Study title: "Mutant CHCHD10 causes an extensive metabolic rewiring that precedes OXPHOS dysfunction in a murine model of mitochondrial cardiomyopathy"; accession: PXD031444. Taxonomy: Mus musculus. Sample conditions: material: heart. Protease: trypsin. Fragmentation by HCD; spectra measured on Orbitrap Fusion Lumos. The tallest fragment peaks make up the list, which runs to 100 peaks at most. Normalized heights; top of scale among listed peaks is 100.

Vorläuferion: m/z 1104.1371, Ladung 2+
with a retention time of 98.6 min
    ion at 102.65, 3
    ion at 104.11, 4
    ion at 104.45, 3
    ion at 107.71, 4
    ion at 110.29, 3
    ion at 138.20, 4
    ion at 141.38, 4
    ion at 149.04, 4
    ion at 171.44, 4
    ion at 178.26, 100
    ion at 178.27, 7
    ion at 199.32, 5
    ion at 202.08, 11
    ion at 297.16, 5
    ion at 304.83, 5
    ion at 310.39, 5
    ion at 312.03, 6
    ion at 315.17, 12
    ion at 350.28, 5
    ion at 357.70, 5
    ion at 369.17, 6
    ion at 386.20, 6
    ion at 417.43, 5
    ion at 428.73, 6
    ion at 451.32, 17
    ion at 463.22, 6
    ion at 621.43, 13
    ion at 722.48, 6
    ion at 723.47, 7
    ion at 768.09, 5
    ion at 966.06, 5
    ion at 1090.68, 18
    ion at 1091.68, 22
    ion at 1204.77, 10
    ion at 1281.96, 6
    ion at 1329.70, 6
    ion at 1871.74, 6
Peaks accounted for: 202.08 is b2, 297.16 is b3-H2O, 315.17 is b3, 369.17 is b4-NH3, 386.20 is b4, 451.32 is y1, 463.22 is int(LAYD), 621.43 is y3, 722.48 is y4, 1090.68 is y8, 1091.68 is y8 M+1
Likeliest peptide: SNLAYDIVQLPTGLTGIK(+304.21)
Match confidence: 90%
Elemental formula: C94[13C]7H168N22[15N]2O30
Theoretical neutral mass: 2206.2534 Da
Bond coverage: 7 of 17
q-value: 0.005
From protein: Heat shock 70 kDa protein 4 (Hspa4, Q61316)
Protein positions: 85-102
Neutral mass: 2206.260 Da
Order taken from the database: S1-N2, Y5-L10, P11-L14, G16-I17